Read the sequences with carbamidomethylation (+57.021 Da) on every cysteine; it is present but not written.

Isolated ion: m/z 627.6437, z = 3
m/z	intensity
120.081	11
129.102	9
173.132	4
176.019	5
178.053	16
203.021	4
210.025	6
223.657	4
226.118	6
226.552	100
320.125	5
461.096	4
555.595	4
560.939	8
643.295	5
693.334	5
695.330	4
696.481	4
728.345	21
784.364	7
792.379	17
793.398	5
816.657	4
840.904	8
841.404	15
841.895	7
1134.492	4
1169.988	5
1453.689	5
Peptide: ISPQAVTTYMEEEARR
Probability: 90%
Modifications: none; Calculated mass: 1879.9098 Da; Precursor mass error: -0.3 ppm; Explained intensity: 26%; Bonds covered: 4 of 15; Source protein: ABC transporter substrate-binding protein (CBS1_00235, A0ABX5QVM0); Organism: Fervidobacterium changbaicum; Residues the ladder does not order: I1-S2, A5-V6, T7-R16
Annotation:
m/z 643.295: y10(2+)
m/z 728.345: y12(2+)
m/z 792.379: y13(2+)
m/z 840.904: y14(2+)
m/z 560.939: y14(3+)
m/z 173.132: a2
m/z 841.404: y14(2+) isotope

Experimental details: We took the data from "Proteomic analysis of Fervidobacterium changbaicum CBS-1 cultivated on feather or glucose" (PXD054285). The sample originates from Fervidobacterium changbaicum. Experimental condition: strain: CBS-1; genome: CP026721. Enzyme used for proteolysis: trypsin. Mass spectrometer: Orbitrap Exploris 480.